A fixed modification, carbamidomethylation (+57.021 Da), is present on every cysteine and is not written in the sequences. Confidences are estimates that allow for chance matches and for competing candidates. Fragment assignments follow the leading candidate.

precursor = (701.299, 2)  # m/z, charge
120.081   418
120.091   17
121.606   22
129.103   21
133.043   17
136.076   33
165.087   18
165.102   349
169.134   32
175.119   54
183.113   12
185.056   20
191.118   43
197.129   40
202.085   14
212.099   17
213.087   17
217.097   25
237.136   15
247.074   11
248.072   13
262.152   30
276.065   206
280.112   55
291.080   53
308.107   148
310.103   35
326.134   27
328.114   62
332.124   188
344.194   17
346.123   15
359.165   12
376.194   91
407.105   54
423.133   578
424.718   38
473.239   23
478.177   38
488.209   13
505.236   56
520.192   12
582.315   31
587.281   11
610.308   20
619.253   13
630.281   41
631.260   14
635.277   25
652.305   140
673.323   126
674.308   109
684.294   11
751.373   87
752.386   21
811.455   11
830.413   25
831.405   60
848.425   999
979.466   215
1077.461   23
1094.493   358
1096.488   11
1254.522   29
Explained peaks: 175.119 (y1), 262.152 (y2), 376.194 (y3), 505.236 (y4), 652.305 (y5), 751.373 (y6), 848.425 (y7), 424.718 (y7²⁺), 979.466 (y8), 1094.493 (y9), 1254.522 (y10), 308.107 (b2), 423.133 (b3), 359.165 (y3-NH3), 488.209 (y4-NH3), 635.277 (y5-NH3), 830.413 (y7-H2O), 831.405 (y7-NH3), 1077.461 (y9-NH3), 619.253 (y10-NH3²⁺), 280.112 (a2), 169.134 (internal PV-CO), 197.129 (internal PV), 247.074 (internal DM), 248.072 (internal CD-CO), 276.065 (internal CD), 344.194 (internal PVF), 407.105 (internal CDM), 473.239 (internal PVFE), 587.281 (internal PVFEN), 120.081 (F immonium), 133.043 (C(cam) immonium)
Top hit: FCDMPVFENSR
Certainty: 99%
Next best: none in contention
Formula: C60H88N16O19S2
Intensity explained: 73%
Cleavages seen: 10 of 10
Species: Homo sapiens
Measured neutral mass: 1400.583 Da
Order not shown by the fragments: none

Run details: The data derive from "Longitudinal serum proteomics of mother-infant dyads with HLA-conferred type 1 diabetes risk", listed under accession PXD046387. This sample is of Homo sapiens origin. Serum proteomes were profiled longitudinally in mother-infant dyads with HLA-conferred type 1 diabetes susceptibility, where infants were weaned to extensively hydrolyzed or regular infant formula. Maternal samples were taken in pregnancy, at delivery and postpartum, and infant samples from cord blood onward, to study feeding effects, dyad correlations and perinatal and age-related changes. Sample details: material: serum; clinical group: HLA-conferred type 1 diabetes risk; time: time of delivery. Proteins were cut into peptides with trypsin. The instrument in this experiment was Q Exactive HF; ions were fragmented by HCD.